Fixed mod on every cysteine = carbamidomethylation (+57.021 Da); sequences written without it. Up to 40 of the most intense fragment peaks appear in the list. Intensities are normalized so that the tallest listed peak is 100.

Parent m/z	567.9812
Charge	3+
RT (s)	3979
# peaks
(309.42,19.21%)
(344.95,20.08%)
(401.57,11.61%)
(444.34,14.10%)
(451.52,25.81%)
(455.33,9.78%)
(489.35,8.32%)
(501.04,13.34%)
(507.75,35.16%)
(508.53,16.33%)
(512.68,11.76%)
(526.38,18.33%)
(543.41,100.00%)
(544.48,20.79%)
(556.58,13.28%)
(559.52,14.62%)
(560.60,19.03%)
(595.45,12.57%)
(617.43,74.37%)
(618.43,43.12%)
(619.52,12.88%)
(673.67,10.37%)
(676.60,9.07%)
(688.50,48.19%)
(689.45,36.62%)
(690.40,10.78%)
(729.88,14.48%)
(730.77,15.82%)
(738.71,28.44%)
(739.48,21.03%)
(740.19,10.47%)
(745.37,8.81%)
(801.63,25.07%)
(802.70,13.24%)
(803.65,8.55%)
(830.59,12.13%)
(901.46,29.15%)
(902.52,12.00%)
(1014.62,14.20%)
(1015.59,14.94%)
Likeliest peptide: LLVAESCGALAPYLPK, probability 90%
Mods: only the fixed ones | Elemental formula: C78H128N18O22S | Precursor error: +2.7 ppm | Explained intensity: 58% | Bonds covered: 7 of 15 | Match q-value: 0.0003 | Protein's organism: Mus musculus | Neutral mass: 1700.922 Da
Peak identities: y5^2+ 309.42 | y6^2+ 344.95 | b9^2+ 451.52 | b10^2+ 507.75 | b5 526.38 | b11^2+ 543.41 | b6-18 595.45 | y5 617.43 | b13^2+ 673.67 | y6 688.50 | y14^2+ 738.71 | y7 801.63 | y7 M+1 802.70 | b8 830.59 | b9 901.46 | b9 M+1 902.52 | b10 1014.62

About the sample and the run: Sample species: Mus musculus. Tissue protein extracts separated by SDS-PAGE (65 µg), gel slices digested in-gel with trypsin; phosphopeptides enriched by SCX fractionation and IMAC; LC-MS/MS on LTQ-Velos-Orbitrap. Recorded for this sample: run type: fraction series; material: brain; extract: whole proteome, in-gel tryptic digest; fraction: 4. The proteins were cleaved with trypsin. Fragmentation technique: CID. Fragments were measured at unit resolution, so match them within 0.5 m/z.